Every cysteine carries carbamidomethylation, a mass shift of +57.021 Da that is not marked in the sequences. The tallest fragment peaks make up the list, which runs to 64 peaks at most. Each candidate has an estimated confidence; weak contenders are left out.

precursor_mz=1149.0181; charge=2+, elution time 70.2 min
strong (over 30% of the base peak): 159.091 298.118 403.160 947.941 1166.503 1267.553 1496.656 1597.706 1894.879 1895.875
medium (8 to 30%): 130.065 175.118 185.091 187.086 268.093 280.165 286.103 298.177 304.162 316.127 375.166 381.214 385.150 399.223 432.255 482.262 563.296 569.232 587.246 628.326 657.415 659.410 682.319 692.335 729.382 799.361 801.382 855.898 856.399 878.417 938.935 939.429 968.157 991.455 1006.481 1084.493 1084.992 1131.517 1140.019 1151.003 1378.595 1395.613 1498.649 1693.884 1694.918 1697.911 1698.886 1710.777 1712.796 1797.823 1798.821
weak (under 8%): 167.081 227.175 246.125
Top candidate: [Acetyl]-SWSPSLTTQTCGAWEMKER
Conf.: secure, 99%
PTMs: acetylation on the N-terminus | Chemical formula: C98H149N27O33S2 | Intensity explained: 83% | Backbone bonds with an ion: 17 of 18 | Source protein: Inhibitor of nuclear factor kappa-B kinase subunit beta (IKBKB, O14920) | Residues: 2-20 | Residues whose order the peaks leave open: G12-A13
Fragment annotation: imm(W) at 159.091, internal-SP-H2O at 167.081, y1 at 175.118, internal-SP at 185.091, internal-PSL-H2O at 280.165, b2-H2O at 298.118, internal-PSL at 298.177, y2 at 304.162, b2 at 316.127, a3 at 375.166, b3-H2O at 385.150, internal-PSLT at 399.223, b3 at 403.160, y3 at 432.255, y4 at 563.296, b5-H2O at 569.232, b5 at 587.246, internal-PSLTTQ at 628.326, b6-H2O at 682.319, y5 at 692.335, y13^2+ at 799.361, b7 at 801.382, y14^2+ at 855.898, y14^2+ iso1 at 856.399, y6 at 878.417, y16-H2O^2+ at 938.935, y16-NH3^2+ at 939.429, y16^2+ at 947.941, y17^2+ at 991.455, y8 at 1006.481, y18^2+ at 1084.493, y18^2+ iso1 at 1084.992, prec-H2O^2+ at 1140.019, y9 at 1166.503, y10 at 1267.553, y11-NH3 at 1378.595, y11 at 1395.613, y12 at 1496.656, y13 at 1597.706, y14 at 1710.777, y15 at 1797.823, y15 iso1 at 1798.821, y16 at 1894.879, y16 iso1 at 1895.875

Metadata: Derived from Homo sapiens. Experimental condition: extract: whole proteome; method: triplex SILAC (light/medium/heavy), basic reversed-phase fractionation, Q Exactive; silac mix: light lenalidomide 1 uM, medium lenalidomide 10 uM, heavy DMSO; fraction: 11. Protein digestion was performed with trypsin. Precursors were fragmented using HCD.